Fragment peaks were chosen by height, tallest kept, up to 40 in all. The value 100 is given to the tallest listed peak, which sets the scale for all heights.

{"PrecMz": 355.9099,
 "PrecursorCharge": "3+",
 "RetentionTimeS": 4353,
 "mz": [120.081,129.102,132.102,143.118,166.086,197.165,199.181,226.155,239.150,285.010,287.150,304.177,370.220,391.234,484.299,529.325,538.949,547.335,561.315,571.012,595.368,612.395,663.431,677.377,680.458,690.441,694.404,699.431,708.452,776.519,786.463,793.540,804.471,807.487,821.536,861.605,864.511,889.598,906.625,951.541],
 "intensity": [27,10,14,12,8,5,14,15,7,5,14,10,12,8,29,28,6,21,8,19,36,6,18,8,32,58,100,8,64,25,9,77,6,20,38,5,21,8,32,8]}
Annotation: [(132.102, "y1"), (370.220, "b3"), (595.368, "b5"), (708.452, "b6"), (821.536, "b7"), (239.150, "b2-NH3"), (120.081, "b2-NH3^2"), (690.441, "b6-H2O"), (680.458, "a6"), (793.540, "a7")]
Possible sequences:
  VRNPKILLL [favoured]
  VRNPKILIL [outside chance]
Observed mass: 1064.708 Da

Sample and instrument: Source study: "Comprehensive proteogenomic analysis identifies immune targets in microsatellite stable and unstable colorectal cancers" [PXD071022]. Taxonomy: Homo sapiens. No protease was added before measurement. Analysis was carried out on Orbitrap Ascend.